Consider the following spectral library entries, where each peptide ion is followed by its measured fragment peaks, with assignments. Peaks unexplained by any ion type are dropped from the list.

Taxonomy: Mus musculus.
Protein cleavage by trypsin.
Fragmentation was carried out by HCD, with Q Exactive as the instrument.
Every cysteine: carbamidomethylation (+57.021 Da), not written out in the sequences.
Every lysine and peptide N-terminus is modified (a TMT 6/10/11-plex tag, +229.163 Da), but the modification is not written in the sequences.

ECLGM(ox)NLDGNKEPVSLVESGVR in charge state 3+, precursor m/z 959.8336
230.170/100 <cleaved tag>, 850.481/88 <y14++>, 938.501/84 <prec-CH4SO+++>, 418.241/59 <y4>,
1042.590/58 <y10>, 1114.540/41 <b8-CH4SO>, 175.119/38 <y1>, 519.244/35 <b2>,
359.213/31 <b1>, 331.219/26 <a1>, 632.328/20 <b3>, 689.349/20 <b4>,
846.467/19 <y8>, 604.334/19 <a3>, 658.374/12 <internal GNKE>, 158.093/11 <y1-NH3>,
491.249/10 <a2>, 1171.631/10 <y11>, 547.283/9 <y5>, 646.351/9 <y6>,
401.215/8 <y4-NH3>, 772.390/8 <b5-CH4SO>, 907.994/7 <y15++>, 764.948/7 <y12++>,
841.475/7 <y14-H2O++>, 759.433/7 <y7>, 1178.534/6 <b8>, 999.513/6 <b7-CH4SO>,
1024.578/5 <y10-H2O>
How sure: 99%

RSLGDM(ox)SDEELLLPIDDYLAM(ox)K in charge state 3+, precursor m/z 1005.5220
683.311/100 <b10++>, 379.722/64 <b5++>, 530.350/59 <y3-CH4SO>, 376.276/53 <y1>,
459.313/51 <y2-CH4SO>, 554.269/50 <b8++>, 230.170/47 <cleaved tag>, 739.854/46 <b11++>,
643.436/32 <y4-CH4SO>, 1246.688/31 <y9-CH4SO>, 441.198/29 <internal PIDD>, 758.436/28 <b5>,
594.348/28 <y3>, 796.897/23 <b12++ iso1>, 326.171/21 <internal PID>, 806.497/18 <y5-CH4SO>,
618.791/17 <b9++>, 1036.553/16 <y7-CH4SO>, 136.076/15 <imm Y>, 707.432/15 <y4>,
796.396/14 <b12++>, 921.525/13 <y6-CH4SO>, 523.311/12 <y2>, 1310.689/11 <y9>,
1043.534/10 <b8-CH4SO>, 1301.615/8 <b10-CH4SO>, 604.261/8 <internal PIDDY>, 870.496/8 <y5>,
394.125/8 <internal DDY>, 741.408/6 <b5-NH3>, 1365.611/6 <b10>, 1100.548/5 <y7>,
717.347/5 <internal PIDDYL>, 674.305/5 <b10-H2O++>, 386.269/4 <b1>
How sure: 99%